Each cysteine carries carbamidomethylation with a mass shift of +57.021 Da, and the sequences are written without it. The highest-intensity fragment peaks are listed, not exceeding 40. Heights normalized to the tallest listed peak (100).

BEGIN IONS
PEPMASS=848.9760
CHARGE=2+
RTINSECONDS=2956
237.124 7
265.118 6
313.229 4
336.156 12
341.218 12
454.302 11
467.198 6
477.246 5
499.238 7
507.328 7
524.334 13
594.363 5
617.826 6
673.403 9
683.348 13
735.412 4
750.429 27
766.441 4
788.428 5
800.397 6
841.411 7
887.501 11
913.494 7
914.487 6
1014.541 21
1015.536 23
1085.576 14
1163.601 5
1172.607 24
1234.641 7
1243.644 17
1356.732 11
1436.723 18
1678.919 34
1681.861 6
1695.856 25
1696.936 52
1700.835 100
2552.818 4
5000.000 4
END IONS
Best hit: QVLLASATYPEHIVR, confident, 99%
Modifications: none
Elemental formula: C77H125N21O22
Calculated monoisotopic mass: 1695.9308 Da
Bonds covered: 9 of 14
Measured neutral mass: 1695.937 Da
Order not shown by the fragments: Q1-V2, P10-E11, H12-R15
Labelled peaks: a3 313.23 | int(ATY) 336.16 | b3 341.22 | b4 454.30 | int(PEHI) 477.25 | b5-H2O 507.33 | y4 524.33 | b6-H2O 594.36 | y13²⁺ 735.41 | y6 750.43 | b8-H2O 766.44 | y7 913.49 | y8 1014.54 | y8+i 1015.54 | y9 1085.58 | y10 1172.61 | y11 1243.64 | y12 1356.73 | parent 1696.94

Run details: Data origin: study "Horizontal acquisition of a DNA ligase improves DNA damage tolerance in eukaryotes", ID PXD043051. Species sampled: Adineta vaga. The sample: material: whole animal soluble protein extract. Cleaved with trypsin. Instrument = timsTOF Pro.